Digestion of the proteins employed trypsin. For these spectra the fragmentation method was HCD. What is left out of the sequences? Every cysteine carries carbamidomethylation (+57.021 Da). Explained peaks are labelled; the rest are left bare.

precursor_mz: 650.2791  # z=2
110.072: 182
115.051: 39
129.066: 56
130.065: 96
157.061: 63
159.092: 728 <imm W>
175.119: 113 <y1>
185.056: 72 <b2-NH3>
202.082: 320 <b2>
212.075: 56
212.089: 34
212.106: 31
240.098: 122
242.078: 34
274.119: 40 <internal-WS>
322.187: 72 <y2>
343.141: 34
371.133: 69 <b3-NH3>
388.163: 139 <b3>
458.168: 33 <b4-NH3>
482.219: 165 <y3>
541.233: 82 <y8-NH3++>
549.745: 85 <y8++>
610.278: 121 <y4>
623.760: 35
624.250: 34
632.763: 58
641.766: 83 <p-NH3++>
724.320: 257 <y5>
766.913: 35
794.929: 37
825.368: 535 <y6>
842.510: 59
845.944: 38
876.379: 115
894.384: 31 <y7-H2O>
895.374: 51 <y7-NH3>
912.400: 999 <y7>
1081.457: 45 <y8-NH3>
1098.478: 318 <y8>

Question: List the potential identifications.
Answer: SNWSTNQCFR - 0.99

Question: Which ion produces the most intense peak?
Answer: The signal at m/z 912.400 is annotated y7: the last 7 residues (STNQCFR), charge 1+.

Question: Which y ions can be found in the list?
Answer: y1, y2, y3, y4, y5, y6, y7 and y8.